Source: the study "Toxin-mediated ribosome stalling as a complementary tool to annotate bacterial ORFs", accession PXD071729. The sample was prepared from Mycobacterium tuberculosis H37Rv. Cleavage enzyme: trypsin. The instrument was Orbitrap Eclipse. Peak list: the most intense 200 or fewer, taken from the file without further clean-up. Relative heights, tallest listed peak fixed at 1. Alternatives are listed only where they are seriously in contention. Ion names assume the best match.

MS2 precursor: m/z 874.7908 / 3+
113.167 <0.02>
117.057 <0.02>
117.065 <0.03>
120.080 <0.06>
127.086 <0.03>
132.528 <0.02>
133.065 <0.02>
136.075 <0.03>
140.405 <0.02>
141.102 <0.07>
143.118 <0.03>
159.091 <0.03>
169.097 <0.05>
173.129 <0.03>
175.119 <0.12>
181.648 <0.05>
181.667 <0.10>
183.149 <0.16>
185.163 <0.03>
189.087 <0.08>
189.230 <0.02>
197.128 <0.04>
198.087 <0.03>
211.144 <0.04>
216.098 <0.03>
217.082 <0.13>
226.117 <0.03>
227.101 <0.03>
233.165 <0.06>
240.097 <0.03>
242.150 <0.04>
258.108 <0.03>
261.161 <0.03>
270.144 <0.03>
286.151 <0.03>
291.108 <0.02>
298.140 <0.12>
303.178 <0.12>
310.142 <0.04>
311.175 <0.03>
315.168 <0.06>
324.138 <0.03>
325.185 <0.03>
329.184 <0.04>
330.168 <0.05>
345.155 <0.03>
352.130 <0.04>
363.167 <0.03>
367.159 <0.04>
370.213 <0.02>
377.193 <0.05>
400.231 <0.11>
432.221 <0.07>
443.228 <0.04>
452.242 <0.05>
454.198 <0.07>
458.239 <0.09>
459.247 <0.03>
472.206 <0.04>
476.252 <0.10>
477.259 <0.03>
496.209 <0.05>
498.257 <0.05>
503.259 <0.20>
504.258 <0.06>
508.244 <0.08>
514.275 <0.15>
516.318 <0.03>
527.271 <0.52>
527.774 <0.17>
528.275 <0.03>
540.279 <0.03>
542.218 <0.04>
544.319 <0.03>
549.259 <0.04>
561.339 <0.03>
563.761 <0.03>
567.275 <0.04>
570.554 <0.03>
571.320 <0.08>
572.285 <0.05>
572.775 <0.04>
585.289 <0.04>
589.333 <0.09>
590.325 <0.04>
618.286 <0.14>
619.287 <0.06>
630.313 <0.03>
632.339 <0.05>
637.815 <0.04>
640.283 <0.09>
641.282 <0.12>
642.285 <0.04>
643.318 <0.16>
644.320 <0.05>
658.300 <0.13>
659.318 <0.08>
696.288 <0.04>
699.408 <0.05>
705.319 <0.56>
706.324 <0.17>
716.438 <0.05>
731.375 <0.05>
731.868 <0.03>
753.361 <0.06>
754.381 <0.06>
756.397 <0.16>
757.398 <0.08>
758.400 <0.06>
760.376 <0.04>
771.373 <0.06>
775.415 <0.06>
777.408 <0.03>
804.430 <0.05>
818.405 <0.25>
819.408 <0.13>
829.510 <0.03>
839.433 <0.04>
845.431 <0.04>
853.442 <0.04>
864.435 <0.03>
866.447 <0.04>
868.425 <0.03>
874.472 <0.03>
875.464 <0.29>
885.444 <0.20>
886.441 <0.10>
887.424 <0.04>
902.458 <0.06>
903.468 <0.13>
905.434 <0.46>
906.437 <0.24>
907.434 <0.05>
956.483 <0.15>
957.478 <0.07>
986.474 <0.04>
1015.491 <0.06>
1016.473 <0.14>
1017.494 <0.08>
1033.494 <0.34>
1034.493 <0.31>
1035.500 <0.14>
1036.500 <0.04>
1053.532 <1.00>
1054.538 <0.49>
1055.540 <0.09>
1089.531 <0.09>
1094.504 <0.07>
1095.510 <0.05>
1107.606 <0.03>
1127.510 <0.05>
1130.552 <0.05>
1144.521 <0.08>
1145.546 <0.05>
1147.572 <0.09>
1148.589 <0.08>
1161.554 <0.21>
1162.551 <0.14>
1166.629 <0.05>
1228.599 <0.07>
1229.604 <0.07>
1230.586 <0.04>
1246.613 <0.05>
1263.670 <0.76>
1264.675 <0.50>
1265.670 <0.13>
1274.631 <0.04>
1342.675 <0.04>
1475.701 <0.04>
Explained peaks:
y1 +R	175.119
y2 +Q	303.178
y3 +P	400.231
y4 +N	514.275
y5 +E	643.318
y6 +I	756.397
y7 +E	885.444
y7++	443.228
y8 +A	956.483
y9 +P	1053.532
y9++	527.271
y10 +L	1166.629
y11 +P	1263.670
y11++	632.339
b2 +LF	261.161
b4 +NT	476.252
b5 +I	589.333
b6 +W	775.415
b11	1246.613
y2-NH3	286.151
y7-NH3	868.425
b4-H2O	458.239
b5-H2O	571.320
b11-H2O	1228.599
b12-NH3	1342.675
a2	233.165
a5	561.339
internal PA-CO	141.102
internal PA	169.097
internal LP-CO	183.149
internal NT-H2O	198.087
internal LP	211.144
internal NT	216.098
internal PQ	226.117
internal PE	227.101
internal PAE	298.140
internal NTI	329.184
internal FNT-H2O	345.155
internal FNT	363.167
immonium F	120.080
immonium W	159.091
b4 isotope	477.259
y9++ isotope	527.774
y9++ 2nd isotope	528.275
y5 isotope	644.320
y6 isotope	757.398
y6 2nd isotope	758.400
y7 isotope	886.441
y8 isotope	957.478
y9 isotope	1054.538
y9 2nd isotope	1055.540
b11-H2O isotope	1229.604
y11 isotope	1264.675
y11 2nd isotope	1265.670
Best hit: LFNTIWSGPETLPLPAEIENPQR (99%)
Mods: none; Calculated monoisotopic mass: 2621.3490 Da; Error: +0.6 ppm; Species: Mycobacterium tuberculosis; Neutral mass: 2621.351 Da; Residues the ladder does not order: L1-F2, N3-T4, S7-T11